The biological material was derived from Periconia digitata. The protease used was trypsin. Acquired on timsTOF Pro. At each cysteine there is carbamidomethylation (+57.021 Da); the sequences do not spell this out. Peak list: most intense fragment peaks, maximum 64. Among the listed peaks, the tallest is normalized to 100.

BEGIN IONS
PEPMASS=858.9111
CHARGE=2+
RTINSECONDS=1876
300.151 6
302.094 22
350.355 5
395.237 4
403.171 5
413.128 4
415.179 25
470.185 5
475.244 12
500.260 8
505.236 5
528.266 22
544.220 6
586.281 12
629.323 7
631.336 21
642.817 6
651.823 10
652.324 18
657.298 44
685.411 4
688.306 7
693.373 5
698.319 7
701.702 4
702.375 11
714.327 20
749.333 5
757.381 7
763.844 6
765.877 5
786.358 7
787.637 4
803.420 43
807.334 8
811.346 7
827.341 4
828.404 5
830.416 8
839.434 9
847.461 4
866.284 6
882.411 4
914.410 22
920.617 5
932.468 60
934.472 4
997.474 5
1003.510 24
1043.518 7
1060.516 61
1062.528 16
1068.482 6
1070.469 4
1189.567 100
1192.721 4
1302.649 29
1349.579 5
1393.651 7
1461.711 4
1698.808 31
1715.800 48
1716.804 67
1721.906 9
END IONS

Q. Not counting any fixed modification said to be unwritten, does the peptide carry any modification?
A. None.

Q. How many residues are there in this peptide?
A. Residues: 18.

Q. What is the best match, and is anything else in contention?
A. DADLLEGAETAGVDAAAK, 0.99

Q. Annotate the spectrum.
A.
475.244,y5
631.336,y7
702.375,y8
803.420,y9
932.468,y10
1003.510,y11
1060.516,y12
1189.567,y13
1302.649,y14
651.823,y14^2+
765.877,y16^2+
302.094,b3
415.179,b4
528.266,b5
657.298,b6
714.327,b7
914.410,b9
1043.518,y12-NH3
586.281,y13-H2O^2+
642.817,y14-H2O^2+
757.381,y16-NH3^2+
1068.482,b11-H2O
300.151,int. ADL

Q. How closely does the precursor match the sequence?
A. That is an error of -8.0 ppm, since the calculated m/z is 858.9180.

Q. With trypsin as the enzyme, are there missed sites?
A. It has none.